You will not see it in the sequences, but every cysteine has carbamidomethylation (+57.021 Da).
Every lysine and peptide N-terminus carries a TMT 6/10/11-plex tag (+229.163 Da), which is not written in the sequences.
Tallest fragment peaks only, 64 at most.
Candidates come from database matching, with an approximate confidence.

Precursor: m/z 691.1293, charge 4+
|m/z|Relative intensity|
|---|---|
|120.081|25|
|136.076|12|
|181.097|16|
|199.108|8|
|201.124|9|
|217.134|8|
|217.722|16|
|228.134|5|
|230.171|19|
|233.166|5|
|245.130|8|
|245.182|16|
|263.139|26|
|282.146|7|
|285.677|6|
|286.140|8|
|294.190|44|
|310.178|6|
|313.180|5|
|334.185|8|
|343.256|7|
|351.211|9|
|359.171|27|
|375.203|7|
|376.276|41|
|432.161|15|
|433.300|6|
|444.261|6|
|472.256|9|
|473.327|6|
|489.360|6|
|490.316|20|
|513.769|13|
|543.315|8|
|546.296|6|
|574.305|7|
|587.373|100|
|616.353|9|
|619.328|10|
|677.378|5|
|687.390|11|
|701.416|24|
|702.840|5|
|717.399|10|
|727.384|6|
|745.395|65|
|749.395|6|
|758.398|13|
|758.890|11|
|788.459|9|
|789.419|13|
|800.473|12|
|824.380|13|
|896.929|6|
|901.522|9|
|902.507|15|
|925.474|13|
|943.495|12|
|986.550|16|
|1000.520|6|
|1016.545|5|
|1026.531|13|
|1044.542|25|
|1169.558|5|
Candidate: IEGSEPTTPFNLFIGN[Deamidated]LNPNK (highly likely)
Mods: deamidation on N16
Molecular formula: C120[13C]8H199N27[15N]2O38
Calculated mass: 2760.4740 Da
Error: +5.1 ppm
Matched intensity: 63%
Backbone bonds with an ion: 10 of 20
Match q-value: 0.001
Measured neutral mass: 2760.488 Da
Order not fixed by the main ion series: E2-S4, P6-T7, P9-I14, G15-L17
Peaks accounted for:
- y1, 376.276
- y2, 490.316
- y3, 587.373
- y3(2+), 294.190
- y4, 701.416
- y4(2+), 351.211
- y7, 986.550
- b1, 343.256
- b4, 616.353
- b5, 745.395
- b7, 943.495
- b8, 1044.542
- y3-NH3(2+), 285.677
- b5-H2O, 727.384
- b8-H2O, 1026.531
- a5, 717.399
- a8, 1016.545
- internal-PT-H2O, 181.097
- internal-PT, 199.108
- internal-PF-CO, 217.134
- internal-NL, 228.134
- internal-PF, 245.130
- internal-IGN[Deamidated], 286.140
- internal-PFN, 359.171
- internal-FNL, 375.203
- internal-PFNL, 472.256
- internal-PFNLF, 619.328
- immonium F, 120.081
- cleaved tag, 230.171

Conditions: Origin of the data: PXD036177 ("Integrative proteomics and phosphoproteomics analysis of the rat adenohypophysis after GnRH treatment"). Sample species: Rattus norvegicus. Sample conditions: material: adenohypophysis; multiplexed conditions: negative control and GnRH (gonadorelin) treated. Enzyme: trypsin. Setup: Q Exactive HF, HCD.